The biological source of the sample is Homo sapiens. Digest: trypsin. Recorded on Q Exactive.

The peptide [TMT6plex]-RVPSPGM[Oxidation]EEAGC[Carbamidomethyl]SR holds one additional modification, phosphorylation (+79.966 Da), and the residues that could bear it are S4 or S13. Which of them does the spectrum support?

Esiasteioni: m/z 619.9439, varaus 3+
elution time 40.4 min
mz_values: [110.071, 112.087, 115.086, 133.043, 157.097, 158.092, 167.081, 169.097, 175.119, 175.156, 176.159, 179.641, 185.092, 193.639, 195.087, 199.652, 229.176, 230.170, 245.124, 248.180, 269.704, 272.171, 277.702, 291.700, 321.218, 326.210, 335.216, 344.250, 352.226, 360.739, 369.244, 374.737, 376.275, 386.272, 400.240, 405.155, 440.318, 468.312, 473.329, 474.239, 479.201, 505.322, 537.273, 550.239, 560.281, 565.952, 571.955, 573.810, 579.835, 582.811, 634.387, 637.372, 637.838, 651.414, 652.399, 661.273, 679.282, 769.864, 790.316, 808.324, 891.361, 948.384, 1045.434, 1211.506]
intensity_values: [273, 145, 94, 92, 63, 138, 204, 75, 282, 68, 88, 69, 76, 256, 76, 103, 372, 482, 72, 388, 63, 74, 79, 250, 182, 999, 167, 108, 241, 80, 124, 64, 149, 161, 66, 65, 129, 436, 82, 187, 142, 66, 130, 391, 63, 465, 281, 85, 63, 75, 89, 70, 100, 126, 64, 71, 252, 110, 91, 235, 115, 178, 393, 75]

y5 at 550.239, y6 at 679.282 and y7 at 808.324 can be matched with the modification on S4, but not with it on S13. The site turns out to be S4: [TMT6plex]-RVPS[Phospho]PGM[Oxidation]EEAGC[Carbamidomethyl]SR.

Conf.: confident, 99%
Interpreted peaks:
* 175.119 = y1
* 479.201 = y4
* 550.239 = y5
* 679.282 = y6
* 808.324 = y7
* 386.272 = b1
* 193.639 = b1^2+
* 291.700 = b3^2+
* 158.092 = y1-17
* 245.124 = y2-17
* 405.155 = y3-17
* 661.273 = y6-18
* 790.316 = y7-18
* 891.361 = y8-64
* 948.384 = y9-64
* 1045.434 = y10-64
* 468.312 = b2-17
* 651.414 = b4-98
* 326.210 = b4-98^2+
* 374.737 = b5-98^2+
* 112.087 = imm. R-17
* 133.043 = imm. C(cam)
* 230.170 = intact tag